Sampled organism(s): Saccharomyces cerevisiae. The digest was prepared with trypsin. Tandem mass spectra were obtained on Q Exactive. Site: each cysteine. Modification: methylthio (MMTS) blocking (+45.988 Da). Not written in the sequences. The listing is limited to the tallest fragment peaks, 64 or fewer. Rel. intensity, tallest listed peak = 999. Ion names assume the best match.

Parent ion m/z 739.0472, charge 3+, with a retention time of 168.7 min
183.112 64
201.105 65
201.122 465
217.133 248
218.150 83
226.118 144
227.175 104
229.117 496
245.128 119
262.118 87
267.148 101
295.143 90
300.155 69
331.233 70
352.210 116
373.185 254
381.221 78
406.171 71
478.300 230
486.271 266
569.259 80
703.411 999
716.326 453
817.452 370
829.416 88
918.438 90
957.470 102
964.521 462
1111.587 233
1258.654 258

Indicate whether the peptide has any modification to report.
Modified: yes (deamidation on N4).

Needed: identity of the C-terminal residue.
K, that is, lysine.

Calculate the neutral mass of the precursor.
Evaluating 3 × (m/z − 1.00728) gives 2214.120 Da.

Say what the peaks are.
218.150 → y2
331.233 → y3
478.300 → y4
703.411 → y6
352.210 → y6^2+
817.452 → y7
964.521 → y8
1111.587 → y9
1258.654 → y10
229.117 → b2
300.155 → b3
569.259 → b6
716.326 → b7
829.416 → b8
957.470 → b9
201.122 → a2
217.133 → internal-PF-28
226.118 → internal-PQ
245.128 → internal-PF
262.118 → internal-FN
267.148 → internal-FF-28
295.143 → internal-FF
373.185 → internal-PQF
486.271 → internal-PFIQ

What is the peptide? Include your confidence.
VEAN[Deamidated]GPFIQFFFNPQFLAK - fairly confident

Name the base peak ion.
m/z 703.411 is due to y6, that is, the last 6 residues (PQFLAK), charge 1+.